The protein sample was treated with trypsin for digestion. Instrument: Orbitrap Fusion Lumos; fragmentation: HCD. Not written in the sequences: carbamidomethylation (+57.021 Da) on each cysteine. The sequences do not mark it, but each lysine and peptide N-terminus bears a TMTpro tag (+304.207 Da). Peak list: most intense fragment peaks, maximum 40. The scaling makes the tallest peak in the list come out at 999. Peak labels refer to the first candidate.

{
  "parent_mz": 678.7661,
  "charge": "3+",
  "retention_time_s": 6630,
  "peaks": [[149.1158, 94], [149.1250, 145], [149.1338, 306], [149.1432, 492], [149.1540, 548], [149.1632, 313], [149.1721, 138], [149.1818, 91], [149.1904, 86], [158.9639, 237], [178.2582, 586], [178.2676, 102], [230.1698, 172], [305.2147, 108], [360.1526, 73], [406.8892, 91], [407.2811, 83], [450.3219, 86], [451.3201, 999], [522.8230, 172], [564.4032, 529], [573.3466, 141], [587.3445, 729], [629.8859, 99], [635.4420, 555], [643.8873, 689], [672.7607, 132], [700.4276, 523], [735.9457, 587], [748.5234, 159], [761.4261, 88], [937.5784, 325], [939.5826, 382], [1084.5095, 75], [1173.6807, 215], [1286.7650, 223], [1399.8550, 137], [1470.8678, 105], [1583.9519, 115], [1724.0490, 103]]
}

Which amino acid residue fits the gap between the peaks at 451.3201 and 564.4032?
The step is 113.0831; leucine or isoleucine (L/I) has residue mass 113.0841 and matches it.

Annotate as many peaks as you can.
451.32: y1 +K
564.40: y2 +L
635.44: y3 +A
748.52: y4 +L
522.82: b6++
1173.68: b7 +E
587.34: b7++
1286.77: b8 +L
643.89: b8++
1399.86: b9 +L
700.43: b9++
735.95: b10++ +A
672.76: precursor-H2O+++
305.21: intact tag

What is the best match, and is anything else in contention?
LRVLEEELLALK - 99%

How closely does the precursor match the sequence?
The theoretical value, m/z 678.7655, yields a relative error of +0.9 ppm.